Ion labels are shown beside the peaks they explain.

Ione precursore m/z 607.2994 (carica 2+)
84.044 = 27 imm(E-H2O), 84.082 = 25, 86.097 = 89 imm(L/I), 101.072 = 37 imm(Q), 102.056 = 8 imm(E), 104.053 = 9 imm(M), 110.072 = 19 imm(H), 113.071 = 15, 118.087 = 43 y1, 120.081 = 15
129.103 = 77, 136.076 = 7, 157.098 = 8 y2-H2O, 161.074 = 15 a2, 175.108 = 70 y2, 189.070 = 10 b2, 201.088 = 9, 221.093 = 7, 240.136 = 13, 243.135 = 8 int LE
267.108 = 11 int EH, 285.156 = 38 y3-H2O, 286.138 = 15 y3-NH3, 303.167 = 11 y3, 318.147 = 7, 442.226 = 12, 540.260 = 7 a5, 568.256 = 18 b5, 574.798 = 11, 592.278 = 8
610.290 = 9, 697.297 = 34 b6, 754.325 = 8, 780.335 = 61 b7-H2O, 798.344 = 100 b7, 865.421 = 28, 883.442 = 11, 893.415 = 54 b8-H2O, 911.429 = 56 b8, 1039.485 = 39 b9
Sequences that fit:
#1 GMLEHETIQGV | firm
Modified residues: none
Elemental formula: C51H84N14O18S
Share of listed intensity explained: 75%
Bond coverage: 7 of 10
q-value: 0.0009
Species: Homo sapiens
Observed mass: 1212.584 Da
Order not shown by the fragments: G1-M2, L3-H5

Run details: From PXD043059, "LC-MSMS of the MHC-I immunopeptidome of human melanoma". Species: Homo sapiens. The sample: extract: MHC class I immunoprecipitated peptides. There was no protease digestion in this experiment. The instrument was orbitrap.